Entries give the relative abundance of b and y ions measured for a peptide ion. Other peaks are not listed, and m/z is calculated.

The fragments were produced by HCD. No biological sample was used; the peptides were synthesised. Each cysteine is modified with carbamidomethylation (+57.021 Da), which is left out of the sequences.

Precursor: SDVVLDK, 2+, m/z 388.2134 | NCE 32
[
147.113[43] y1;
203.066[48] b2;
262.140[100] y2;
302.135[16] b3;
375.224[80] y3;
401.203[2] b4;
474.292[55] y4;
573.361[34] y5;
688.388[9] y6
]

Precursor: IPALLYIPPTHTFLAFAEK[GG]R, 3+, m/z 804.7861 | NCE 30
[
175.119[5] y1;
211.144[4] b2;
282.181[16] b3;
395.265[14] b4;
417.257[3] y2;
508.349[3] b5;
546.299[2] y3;
617.337[3] y4;
659.382[4] b12(2+);
671.413[11] b6;
764.405[6] y5;
766.404[4] y12(2+);
814.931[100] y13(2+);
835.442[7] y6;
871.473[9] y14(2+);
948.526[7] y7;
953.005[11] y15(2+);
998.551[6] b18(2+);
1009.547[11] y16(2+);
1066.089[4] y17(2+);
1095.595[5] y8;
1101.607[3] y18(2+);
1196.642[5] y9;
1628.854[4] y13
]

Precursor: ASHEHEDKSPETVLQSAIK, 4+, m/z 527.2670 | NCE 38
[
147.113[46] y1;
159.076[12] b2;
231.098[2] b6(3+);
260.197[32] y2;
281.622[6] b5(2+);
296.135[23] b3;
330.208[5] y6(2+);
331.234[20] y3;
346.143[2] b6(2+);
373.500[2] b10(3+);
403.657[7] b7(2+);
418.266[71] y4;
425.178[27] b4;
450.197[5] b12(3+);
467.704[6] b8(2+);
511.220[11] b9(2+);
546.325[55] y5;
559.747[7] b10(2+);
562.237[23] b5;
624.268[9] b11(2+);
659.409[100] y6;
674.792[9] b12(2+);
691.279[20] b6;
724.326[5] b13(2+);
758.477[16] y7;
806.306[32] b7;
859.525[9] y8;
934.401[15] b8;
1021.433[8] b9
]

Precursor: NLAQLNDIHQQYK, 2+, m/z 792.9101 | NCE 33
[
147.113[9] y1;
228.134[100] b2;
299.171[49] b3;
310.176[16] y2;
427.230[15] b4;
438.235[11] y3;
540.314[7] b5;
566.293[22] y4;
579.799[7] y9(2+);
638.326[2] b11(2+);
643.828[6] y10(2+);
679.347[20] y11(2+);
703.352[44] y5;
735.889[3] y12(2+);
769.384[3] b7;
816.436[22] y6;
931.463[14] y7;
1019.527[4] b9;
1045.506[44] y8;
1147.585[3] b10;
1158.590[41] y9;
1275.644[3] b11;
1286.649[15] y10;
1357.686[26] y11
]

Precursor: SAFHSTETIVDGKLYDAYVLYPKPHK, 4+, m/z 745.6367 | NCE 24
[
147.113[33] y1;
381.224[17] y3;
606.372[100] y5;
669.363[50] y17(3+);
769.436[50] y6;
846.448[33] y22(3+);
861.374[17] b8;
882.520[33] y7;
892.134[17] y23(3+);
918.444[50] b17(2+);
954.007[33] y16(2+);
974.458[17] b9;
999.976[50] b18(2+);
1049.510[33] b19(2+);
1073.526[17] b10;
1106.052[17] b20(2+)
]